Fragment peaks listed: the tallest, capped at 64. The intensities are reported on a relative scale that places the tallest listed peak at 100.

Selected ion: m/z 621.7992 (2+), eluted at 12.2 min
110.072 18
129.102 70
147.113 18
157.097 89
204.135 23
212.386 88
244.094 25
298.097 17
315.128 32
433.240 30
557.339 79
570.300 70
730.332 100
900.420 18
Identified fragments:
- 110.07: imm(H)
- 129.10: a2
- 147.11: y1
- 157.10: b2
- 204.14: y2
- 244.09: int. GAD
- 298.10: int. C[Carbamidomethyl]H
- 315.13: int. GADA
- 433.24: y5
- 570.30: y6
- 730.33: y7
Shortlist:
1. VGADAVC[Carbamidomethyl]HGATGK, almost certain, 99%
Molecular formula: C50H83N17O18S | Calculated monoisotopic mass: 1241.5823 Da | Precursor error: +1.3 ppm | Bonds covered: 6 of 12 | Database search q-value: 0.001 | Observed mass: 1241.584 Da | Order not shown by the fragments: V1-G2, A3-V6, G9-T11

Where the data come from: Biological source: Hyphomicrobium sp. MC8b. Sample details: strain: MC8b; material: cells; medium: mineral minimal medium; time: exponential phase; genome: PRJEB40967. The enzyme used for digestion was trypsin. Acquisition was done on Q Exactive HF.